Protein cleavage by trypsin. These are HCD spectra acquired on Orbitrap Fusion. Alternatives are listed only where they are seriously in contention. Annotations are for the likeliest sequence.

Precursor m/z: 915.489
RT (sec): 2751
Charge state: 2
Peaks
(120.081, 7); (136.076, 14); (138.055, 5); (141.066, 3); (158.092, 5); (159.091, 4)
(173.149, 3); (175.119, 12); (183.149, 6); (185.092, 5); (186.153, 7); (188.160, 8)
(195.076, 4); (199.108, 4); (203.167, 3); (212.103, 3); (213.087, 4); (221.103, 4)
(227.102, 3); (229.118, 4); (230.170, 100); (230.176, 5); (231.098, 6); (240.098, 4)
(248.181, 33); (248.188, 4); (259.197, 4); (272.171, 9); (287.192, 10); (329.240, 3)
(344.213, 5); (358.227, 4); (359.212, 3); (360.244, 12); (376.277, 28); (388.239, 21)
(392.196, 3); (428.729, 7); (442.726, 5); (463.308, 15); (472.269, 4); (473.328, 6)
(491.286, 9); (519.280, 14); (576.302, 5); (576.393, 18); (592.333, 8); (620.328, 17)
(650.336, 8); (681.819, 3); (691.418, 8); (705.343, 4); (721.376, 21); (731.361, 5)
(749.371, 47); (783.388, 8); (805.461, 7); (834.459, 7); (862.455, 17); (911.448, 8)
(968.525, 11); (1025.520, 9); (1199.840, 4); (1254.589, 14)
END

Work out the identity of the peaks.
y1 376.277 | y2 463.308 | y3 576.393 | y4 691.418 | y5 805.461 | y6 968.525 | b1 287.192 | b2 388.239 | b3 519.280 | b4 620.328 | b5 749.371 | b6 862.455 | b7 1025.520 | b9 1254.589 | b5-18 731.361 | a1 259.197 | a2 360.244 | a3 491.286 | a4 592.333 | a5 721.376 | a6 834.459 | TE-18 internal 213.087 | DL internal 229.118 | TE internal 231.098 | imm. Y 136.076 | intact tag 230.170

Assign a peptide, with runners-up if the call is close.
(+229.16)-GTMTEIYNDLSK(+229.16) - 0.99

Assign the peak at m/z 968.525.
m/z 968.525 represents y6, namely the last 6 residues (YNDLSK), charge 1+.

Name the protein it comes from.
Zinc finger, MYND-type containing 8 (Zmynd8, A0A8I5XZV4), residues 980 to 991.

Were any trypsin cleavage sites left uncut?
Count: 0.

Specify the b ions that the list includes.
b1, b2, b3, b4, b5, b6, b7 and b9.